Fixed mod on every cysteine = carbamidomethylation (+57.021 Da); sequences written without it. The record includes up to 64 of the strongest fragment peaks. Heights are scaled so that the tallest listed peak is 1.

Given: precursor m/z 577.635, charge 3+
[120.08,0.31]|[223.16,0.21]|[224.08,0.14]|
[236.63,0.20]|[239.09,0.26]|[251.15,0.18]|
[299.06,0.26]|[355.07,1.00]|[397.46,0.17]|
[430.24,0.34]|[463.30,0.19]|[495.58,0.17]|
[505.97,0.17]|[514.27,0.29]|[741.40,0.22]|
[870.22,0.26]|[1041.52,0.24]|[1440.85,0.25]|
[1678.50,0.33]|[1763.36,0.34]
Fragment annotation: 430.24 y4, 251.15 b2 +HL, 463.30 b4 +VI, 741.40 b6 +YD, 1041.52 b9 +EGN, 223.16 a2, 120.08 Imm-F
Candidate sequences: {"HLVIYDEGNLFSAPR": "90%"}
Theoretical neutral mass: 1729.8788 Da; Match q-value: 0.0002; Measured neutral mass: 1729.883 Da

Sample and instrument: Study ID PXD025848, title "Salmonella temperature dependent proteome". The sample originates from Salmonella enterica subsp. enterica serovar Typhimurium str. 14028S. Sample conditions: strain: 14028s (NCTC 12023); genotype: wild type; material: whole cell lysate; treatment: growth temperature 20 °C; medium: LB medium. Digestion protease: trypsin. MS/MS acquired on Q Exactive.